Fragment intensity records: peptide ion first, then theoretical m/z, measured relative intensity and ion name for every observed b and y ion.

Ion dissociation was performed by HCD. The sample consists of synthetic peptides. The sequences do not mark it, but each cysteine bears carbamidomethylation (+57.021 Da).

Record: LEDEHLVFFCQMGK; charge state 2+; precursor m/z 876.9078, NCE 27
1016.469 | 100 (y8)
917.401 | 91 (y7)
737.346 | 87 (b6)
836.415 | 62 (b7)
624.262 | 60 (b5)
633.810 | 53 (y10^2+)
1129.553 | 49 (y9)
755.844 | 45 (y12^2+)
770.332 | 34 (y6)
1130.552 | 34 (b9)
204.134 | 33 (y2)
243.134 | 33 (b2)
335.175 | 30 (y3)
623.264 | 30 (y5)
1266.612 | 26 (y10)
983.483 | 24 (b8)
698.331 | 18 (y11^2+)

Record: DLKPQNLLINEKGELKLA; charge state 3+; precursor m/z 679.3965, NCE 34
203.139 | 100 (y2)
840.488 | 75 (y15^2+)
696.367 | 58 (b6)
809.452 | 49 (b7)
331.234 | 37 (y3)
922.536 | 33 (b8)
348.687 | 29 (b6^2+)
405.229 | 28 (b7^2+)
1001.563 | 28 (y9)
630.382 | 25 (y6)
229.118 | 21 (b2)
758.477 | 21 (y7)
1114.647 | 21 (y10)
582.325 | 17 (b5)
917.525 | 17 (b16^2+)
444.318 | 15 (y4)
887.520 | 13 (y8)
1227.731 | 11 (y11)
501.285 | 9 (y9^2+)
853.478 | 9 (b15^2+)
904.536 | 9 (y16^2+)
1035.620 | 9 (b9)
357.213 | 8 (b3)
379.742 | 8 (y7^2+)
461.771 | 6 (b8^2+)
557.827 | 6 (y10^2+)
791.962 | 6 (y14^2+)
727.932 | 5 (y13^2+)
444.263 | 3 (y8^2+)
573.361 | 3 (y5)
614.369 | 3 (y11^2+)
732.414 | 3 (b13^2+)
1149.663 | 3 (b10)
1278.705 | 3 (b11)
1340.815 | 3 (y12)
1454.858 | 3 (y13)
639.856 | 2 (b11^2+)

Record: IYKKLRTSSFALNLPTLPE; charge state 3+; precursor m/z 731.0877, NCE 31
245.113 | 100 (y2)
818.483 | 20 (b14^2+)
761.941 | 15 (b13^2+)
974.075 | 7 (b17^2+)
917.533 | 6 (b16^2+)
358.197 | 3 (y3)
704.919 | 3 (b12^2+)
148.060 | 2 (y1)
648.377 | 2 (b11^2+)
277.155 | 1 (b2)
556.298 | 1 (y5)
867.009 | 1 (b15^2+)
1635.958 | 1 (b14)

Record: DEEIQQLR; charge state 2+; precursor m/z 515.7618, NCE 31
544.320 | 100 (y4)
786.447 | 95 (y6)
245.077 | 85 (b2)
657.404 | 71 (y5)
374.119 | 48 (b3)
416.262 | 30 (y3)
175.119 | 25 (y1)
288.203 | 19 (y2)
487.203 | 5 (b4)
272.664 | 2 (y4^2+)

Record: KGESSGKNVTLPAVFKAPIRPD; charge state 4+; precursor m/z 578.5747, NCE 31
597.336 | 100 (y5)
605.851 | 78 (y11^2+)
668.373 | 68 (y6)
712.917 | 58 (y13^2+)
674.347 | 35 (b7)
728.399 | 31 (y21^3+)
299.171 | 24 (y5^2+)
684.878 | 24 (b14^2+)
186.124 | 23 (b2)
762.451 | 23 (y14^2+)
635.344 | 22 (b13^2+)
662.393 | 22 (y12^2+)
444.233 | 18 (b9^2+)
551.299 | 16 (b11^2+)
796.468 | 16 (y7)
572.321 | 15 (b17^3+)
394.698 | 14 (b8^2+)
819.472 | 14 (y15^2+)
546.252 | 11 (b6)
943.536 | 11 (y8)
758.412 | 10 (b15^2+)
334.690 | 9 (y6^2+)
398.737 | 9 (y7^2+)
472.272 | 8 (y8^2+)
666.377 | 8 (y19^3+)
1210.694 | 7 (y11)
315.166 | 6 (b3)
404.236 | 6 (y11^3+)
500.283 | 6 (y4)
709.392 | 6 (y20^3+)
231.098 | 5 (y2)
494.757 | 5 (b10^2+)
521.806 | 5 (y9^2+)
387.199 | 3 (y3)
788.390 | 3 (b8)
1101.590 | 3 (b11)
337.677 | 2 (b7^2+)
348.206 | 2 (y9^3+)
402.198 | 2 (b4)
489.230 | 2 (b5)
557.324 | 2 (y10^2+)
822.459 | 2 (b16^2+)
330.173 | 1 (b10^3+)

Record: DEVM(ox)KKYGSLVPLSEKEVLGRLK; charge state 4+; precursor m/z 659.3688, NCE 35
684.914 | 100 (y12^2+)
245.077 | 44 (b2)
814.515 | 35 (y7)
586.404 | 31 (y5)
473.319 | 21 (y4)
579.846 | 17 (y10^2+)
456.945 | 15 (y12^3+)
734.448 | 12 (y13^2+)
344.145 | 10 (b3)
636.388 | 9 (y11^2+)
942.609 | 9 (y8)
1158.684 | 9 (y10)
147.113 | 6 (y1)
471.808 | 6 (y8^2+)
797.466 | 6 (y21^3+)
1368.821 | 6 (y12)
633.824 | 5 (b11^2+)
764.443 | 4 (y20^3+)
863.017 | 4 (y16^2+)
944.549 | 4 (y17^2+)
1071.652 | 4 (y9)
455.721 | 3 (b7^2+)
491.181 | 3 (b4)
536.330 | 3 (y9^2+)
584.289 | 3 (b10^2+)
1266.640 | 3 (b11)
260.197 | 2 (y2)
407.761 | 2 (y7^2+)
672.733 | 2 (y18^3+)
682.350 | 2 (b12^2+)
715.432 | 2 (y19^3+)
738.892 | 2 (b13^2+)
747.371 | 2 (b6)
790.990 | 2 (y14^2+)
792.426 | 2 (b21^3+)
834.506 | 2 (y15^2+)
1008.596 | 2 (y18^2+)
1072.644 | 2 (y19^2+)
1167.571 | 2 (b10)
484.231 | 1 (b8^2+)
527.747 | 1 (b9^2+)
1271.768 | 1 (y11)

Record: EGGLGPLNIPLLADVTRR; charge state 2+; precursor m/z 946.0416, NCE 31
881.520 | 100 (y17^2+)
531.336 | 72 (y4)
175.119 | 51 (y1)
1040.621 | 49 (y9)
767.957 | 38 (y14^2+)
851.462 | 31 (b9)
739.446 | 29 (y13^2+)
853.010 | 18 (y16^2+)
738.378 | 14 (b8)
1360.747 | 13 (b14)
824.499 | 12 (y15^2+)
646.363 | 5 (y5)
244.093 | 4 (b3)
520.814 | 4 (y9^2+)
634.378 | 4 (y11^2+)
830.484 | 4 (y7)
1153.705 | 4 (y10)

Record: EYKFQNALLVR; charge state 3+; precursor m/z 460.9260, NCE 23
387.271 | 100 (y3)
500.355 | 75 (y4)
274.187 | 21 (y2)
571.393 | 16 (y5)
544.832 | 11 (y9^2+)
250.681 | 7 (y4^2+)
685.436 | 7 (y6)
175.119 | 5 (y1)
194.139 | 5 (y3^2+)
626.364 | 4 (y10^2+)
441.211 | 3 (b7^2+)
286.200 | 2 (y5^2+)
405.693 | 2 (b6^2+)
881.415 | 2 (b7)
343.221 | 1 (y6^2+)
810.378 | 1 (b6)

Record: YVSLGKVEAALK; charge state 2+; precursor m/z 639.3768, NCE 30
508.311 | 100 (y10^2+)
1015.615 | 91 (y10)
147.113 | 66 (y1)
815.499 | 56 (y8)
263.139 | 50 (b2)
350.171 | 28 (b3)
630.382 | 28 (y6)
557.845 | 25 (y11^2+)
260.197 | 16 (y2)
928.583 | 16 (y9)
402.271 | 12 (y4)
408.253 | 9 (y8^2+)
758.477 | 9 (y7)
1018.557 | 9 (b10)
464.795 | 6 (y9^2+)

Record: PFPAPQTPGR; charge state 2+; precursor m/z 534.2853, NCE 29
823.442 | 100 (y8)
328.180 | 54 (y6^2+)
412.225 | 47 (y8^2+)
655.352 | 44 (y6)
245.128 | 32 (b2)
485.759 | 13 (y9^2+)
726.389 | 9 (y7)
363.698 | 5 (y7^2+)
413.218 | 5 (b4)
342.181 | 4 (b3)
329.193 | 3 (y3)
430.241 | 3 (y4)
970.510 | 3 (y9)
558.299 | 2 (y5)

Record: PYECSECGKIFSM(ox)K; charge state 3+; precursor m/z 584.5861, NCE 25
746.317 | 100 (y12^2+)
827.849 | 75 (y13^2+)
681.796 | 35 (y11^2+)
261.123 | 29 (b2)
493.744 | 13 (y8^2+)
641.333 | 13 (y5)
390.166 | 12 (b3)
528.249 | 11 (y4)
601.781 | 10 (y10^2+)
147.113 | 7 (y1)
381.180 | 7 (y3)
612.755 | 6 (b10^2+)
766.271 | 6 (b6)
550.197 | 5 (b4)
826.449 | 5 (y7)
413.728 | 3 (y7^2+)
637.229 | 3 (b5)
686.289 | 3 (b11^2+)
986.480 | 3 (y8)
294.148 | 2 (y2)
321.170 | 2 (y5^2+)
556.213 | 2 (b9^2+)
558.265 | 2 (y9^2+)
803.323 | 2 (b13^2+)
926.302 | 2 (b7)
983.323 | 2 (b8)
1111.418 | 2 (b9)
1202.554 | 2 (y10)
385.217 | 1 (y6^2+)
769.428 | 1 (y6)